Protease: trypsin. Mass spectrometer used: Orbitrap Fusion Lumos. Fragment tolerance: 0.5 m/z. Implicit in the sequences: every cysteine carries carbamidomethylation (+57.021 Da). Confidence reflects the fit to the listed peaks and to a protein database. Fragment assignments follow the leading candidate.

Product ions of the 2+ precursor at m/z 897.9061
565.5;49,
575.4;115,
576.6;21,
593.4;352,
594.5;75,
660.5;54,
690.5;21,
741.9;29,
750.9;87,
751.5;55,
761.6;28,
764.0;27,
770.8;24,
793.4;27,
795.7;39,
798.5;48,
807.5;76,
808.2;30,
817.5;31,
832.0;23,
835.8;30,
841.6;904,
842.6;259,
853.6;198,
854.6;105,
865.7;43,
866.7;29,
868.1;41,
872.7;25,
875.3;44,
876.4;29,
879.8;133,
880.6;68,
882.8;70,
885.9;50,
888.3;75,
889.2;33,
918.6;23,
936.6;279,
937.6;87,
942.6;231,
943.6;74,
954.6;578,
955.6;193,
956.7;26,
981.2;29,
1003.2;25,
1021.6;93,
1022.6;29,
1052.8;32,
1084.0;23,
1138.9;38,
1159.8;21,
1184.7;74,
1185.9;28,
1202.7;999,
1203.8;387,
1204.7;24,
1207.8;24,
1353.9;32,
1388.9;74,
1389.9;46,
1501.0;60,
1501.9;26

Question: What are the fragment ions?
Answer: y7 841.6 | y8 +T 942.6 | y10 +PY 1202.7 | y11 +W 1388.9 | b5 593.4 | b6 +P 690.5 | b7 +Y 853.6 | b8 +T 954.6 | b12 1353.9 | y10-H2O 1184.7 | b5-H2O 575.4 | b8-H2O 936.6 | b11-H2O 1207.8 | a5 565.5 | b5-H2O 13C 576.6 | b5 13C 594.5 | y7 13C 842.6 | b7 13C 854.6 | b8-H2O 13C 937.6 | y8 13C 943.6 | b8 13C 955.6 | y10-H2O 13C 1185.9 | y10 13C 1203.8 | y11 13C 1389.9

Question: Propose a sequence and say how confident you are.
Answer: VGSYWPYTPSSQM[Oxidation]LY [very high]

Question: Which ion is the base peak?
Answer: At m/z 1202.7: y10, corresponding to the last 10 residues (PYTPSSQMLY), charge 1+.

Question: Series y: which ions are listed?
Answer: y7, y8, y10 and y11.